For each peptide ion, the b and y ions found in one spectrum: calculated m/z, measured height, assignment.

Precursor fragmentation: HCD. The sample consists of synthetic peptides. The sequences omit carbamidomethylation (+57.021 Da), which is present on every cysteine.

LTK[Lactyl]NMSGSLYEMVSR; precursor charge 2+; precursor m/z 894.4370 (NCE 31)
175.119 171 y1
215.139 80 b2
262.151 274 y2
361.219 179 y3
415.255 81 b3
492.260 262 y4
529.298 149 b4
621.302 226 y5
630.292 8 y11(2+)
660.339 133 b5
747.371 42 b6
784.366 247 y6
787.371 30 y13(2+)
891.424 16 b8
897.450 147 y7
984.482 179 y8
1041.503 633 y9
1128.535 999 y10
1167.571 6 b10
1259.576 408 y11
1373.619 462 y12
1573.735 107 y13
1674.783 7 y14

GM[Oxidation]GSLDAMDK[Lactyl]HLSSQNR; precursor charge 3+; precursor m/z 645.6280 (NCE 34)
175.119 245 y1
205.064 439 b2
262.086 137 b3
289.162 69 y2
349.118 49 b4
417.220 87 y3
421.217 216 y7(2+)
504.252 296 y4
521.275 408 y8(2+)
578.789 195 y9(2+)
591.284 999 y5
644.309 293 y10(2+)
679.828 504 y11(2+)
704.369 848 y6
737.341 517 y12(2+)
793.883 215 y13(2+)
837.399 106 y14(2+)
841.427 864 y7
865.910 480 y15(2+)
1041.544 248 y8
1156.571 300 y9
1287.611 189 y10
1358.648 100 y11
1473.675 76 y12

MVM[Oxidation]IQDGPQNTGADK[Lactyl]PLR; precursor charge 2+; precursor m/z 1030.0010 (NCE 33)
175.119 303 y1
231.116 239 b2
378.152 999 b3
385.256 436 y3
491.236 87 b4
585.372 809 y4
619.294 33 b5
700.399 123 y5
771.436 59 y6
828.457 306 y7
929.505 263 y8
1043.548 195 y9
1171.607 62 y10
1268.659 403 y11
1325.681 943 y12
1440.708 540 y13
1568.766 282 y14
1681.850 135 y15

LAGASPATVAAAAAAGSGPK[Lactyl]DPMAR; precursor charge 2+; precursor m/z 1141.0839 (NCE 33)
175.119 261 y1
242.150 69 b3
474.249 999 y4
886.445 77 y7
1030.499 89 y9
1087.520 133 y10
1158.557 121 y11
1229.594 187 y12
1300.631 142 y13
1371.669 112 y14
1442.706 146 y15
1513.743 281 y16
1612.811 57 y17

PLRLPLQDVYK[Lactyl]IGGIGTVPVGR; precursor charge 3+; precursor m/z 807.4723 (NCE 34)
175.119 59 y1
211.144 41 b2
232.140 27 y2
331.209 18 y3
367.245 52 b3
409.766 17 b7(2+)
428.256 348 y9(2+)
428.262 348 y4
467.279 244 b8(2+)
480.329 56 b4
516.814 97 b9(2+)
527.330 71 y5
598.345 37 b10(2+)
628.378 97 y6
685.399 516 y7
690.466 51 b6
698.403 112 b11(2+)
798.483 88 y8
811.967 17 b14(2+)
818.525 70 b7
855.505 262 y9
912.526 999 y10
933.552 317 b8
1025.610 387 y11
1032.620 160 b9
1195.683 310 b10
1225.726 92 y12
1388.790 58 y13
1395.799 158 b11
1508.884 30 b12
1565.905 12 b13
1622.927 26 b14

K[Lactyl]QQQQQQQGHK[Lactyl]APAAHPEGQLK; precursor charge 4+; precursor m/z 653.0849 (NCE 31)
147.113 437 y1
260.197 57 y2
293.153 35 b4(2+)
329.182 733 b2
336.190 389 y6(2+)
357.182 71 b5(2+)
404.719 161 y7(2+)
421.212 49 b6(2+)
445.277 131 y4
457.241 205 b3
485.241 102 b7(2+)
504.935 41 y14(3+)
524.283 278 y10(2+)
549.270 100 b8(2+)
559.801 125 y11(2+)
574.320 190 y5
585.299 116 b4
632.994 54 y17(3+)
646.989 45 b16(3+)
659.859 124 y12(2+)
671.372 999 y6
675.680 144 y18(3+)
713.358 155 b5
722.354 27 b18(3+)
728.389 56 y13(2+)
741.361 7 b19(3+)
746.369 71 b11(2+)
761.053 102 y20(3+)
781.887 47 b12(2+)
784.048 19 b20(3+)
820.929 9 y15(2+)
841.416 45 b6
865.932 163 b14(2+)
879.468 73 y8
884.958 233 y16(2+)
901.451 156 b15(2+)
950.505 49 y9
969.980 36 b16(2+)
1013.017 80 y18(2+)
1018.506 42 b17(2+)
1047.558 301 y10
1077.046 39 y19(2+)
1118.595 131 y11
1318.711 77 y12
1455.770 16 y13

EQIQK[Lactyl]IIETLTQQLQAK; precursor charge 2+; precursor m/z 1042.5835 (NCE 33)
147.113 72 y1
218.150 146 y2
258.108 685 b2
346.208 213 y3
371.193 254 b3
459.293 397 y4
499.251 127 b4
587.351 285 y5
685.382 62 b11(2+)
699.367 420 b5
715.410 190 y6
812.451 180 b6
813.441 69 b13(2+)
816.457 420 y7
857.491 31 y14(2+)
925.535 51 b7
929.541 238 y8
1030.589 503 y9
1159.632 715 y10
1272.716 999 y11
1369.757 49 b11
1385.800 563 y12
1585.916 253 y13
1713.974 71 y14

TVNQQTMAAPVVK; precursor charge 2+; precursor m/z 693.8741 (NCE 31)
147.113 442 y1
201.123 366 b2
246.181 177 y2
315.166 230 b3
345.250 4 y3
442.302 999 y4
443.225 75 b4
472.765 9 y9(2+)
513.340 243 y5
571.283 51 b5
584.377 405 y6
593.816 31 y11(2+)
715.417 320 y7
816.465 598 y8
944.523 298 y9
1042.499 14 b10
1072.582 53 y10
1186.625 180 y11

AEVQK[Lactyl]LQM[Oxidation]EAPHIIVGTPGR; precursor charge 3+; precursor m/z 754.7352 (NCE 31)
165.100 6 y3(2+)
175.119 842 y1
201.087 999 b2
232.140 29 y2
244.135 8 y5(2+)
300.155 310 b3
329.193 380 y3
428.214 134 b4
430.241 27 y4
475.283 148 y9(2+)
487.262 378 y5
523.809 234 y10(2+)
559.327 113 y11(2+)
573.279 49 b9(2+)
586.331 257 y6
623.849 123 y12(2+)
628.330 172 b5
699.415 439 y7
725.853 15 b12(2+)
741.414 55 b6
761.396 326 y14(2+)
812.499 178 y8
817.938 505 y15(2+)
869.473 26 b7
917.996 336 y16(2+)
949.558 60 y9
982.025 67 y17(2+)
1016.508 11 b8
1046.611 397 y10
1117.648 88 y11
1145.551 32 b9
1246.690 76 y12
1313.641 4 b11
1393.726 23 y13
1521.784 5 y14
1634.868 14 y15

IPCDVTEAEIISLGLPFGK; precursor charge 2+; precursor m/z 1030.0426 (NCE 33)
147.113 42 y1
204.134 166 y2
211.144 78 b2
351.203 107 y3
371.175 56 b3
448.255 999 y4
486.202 148 b4
561.340 69 y5
585.270 81 b5
618.361 217 y6
686.318 32 b6
731.445 75 y7
815.360 49 b7
818.477 212 y8
886.398 35 b8
931.561 105 y9
973.501 72 y18(2+)
1015.440 253 b9
1044.645 90 y10
1128.524 140 b10
1173.688 90 y11
1241.608 33 b11
1244.725 134 y12
1373.767 88 y13
1474.815 176 y14
1498.746 22 b14
1573.884 41 y15
1688.911 42 y16
1848.941 27 y17

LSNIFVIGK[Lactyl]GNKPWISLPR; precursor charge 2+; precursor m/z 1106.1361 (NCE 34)
175.119 999 y1
201.123 295 b2
272.172 442 y2
315.166 929 b3
385.256 119 y3
428.250 449 b4
472.288 312 y4
575.319 323 b5
868.504 573 y7
870.496 410 b15(2+)
1167.663 282 y10
1424.801 582 y12

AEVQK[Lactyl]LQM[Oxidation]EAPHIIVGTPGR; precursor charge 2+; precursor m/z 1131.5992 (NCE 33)
175.119 108 y1
201.087 200 b2
232.140 17 y2
300.155 132 b3
329.193 394 y3
428.214 131 b4
430.241 98 y4
487.262 507 y5
523.809 22 y10(2+)
586.331 480 y6
628.330 301 b5
697.366 12 y13(2+)
699.415 498 y7
741.414 122 b6
761.396 19 y14(2+)
812.499 170 y8
817.938 20 y15(2+)
869.473 49 b7
917.996 40 y16(2+)
949.558 78 y9
1016.508 34 b8
1031.559 19 y18(2+)
1046.611 999 y10
1117.648 377 y11
1145.551 33 b9
1216.588 48 b10
1246.690 250 y12
1393.726 106 y13
1450.699 70 b12
1521.784 140 y14
1563.784 73 b13
1634.868 105 y15
1676.868 61 b14
1775.936 38 b15
1834.984 24 y16

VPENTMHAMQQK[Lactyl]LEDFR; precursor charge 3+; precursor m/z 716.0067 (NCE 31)
175.119 156 y1
197.128 97 b2
219.111 3 y3(2+)
322.187 999 y2
326.171 24 b3
405.184 69 b7(2+)
437.214 124 y3
440.214 100 b4
440.703 122 b8(2+)
504.261 31 y7(2+)
506.223 32 b9(2+)
541.262 15 b5
566.257 235 y4
568.291 48 y8(2+)
633.811 15 y9(2+)
634.282 42 b11(2+)
669.330 20 y10(2+)
672.302 46 b6
679.341 355 y5
734.340 18 b12(2+)
737.859 73 y11(2+)
803.379 46 y12(2+)
809.361 46 b7
853.903 34 y13(2+)
879.457 251 y6
910.925 137 y14(2+)
912.916 8 b15(2+)
975.446 227 y15(2+)
1007.516 239 y7
1011.439 42 b9
1023.972 280 y16(2+)
1135.574 124 y8
1139.497 33 b10
1266.615 106 y9
1337.652 63 y10
1474.711 31 y11
1605.751 6 y12
1706.799 3 y13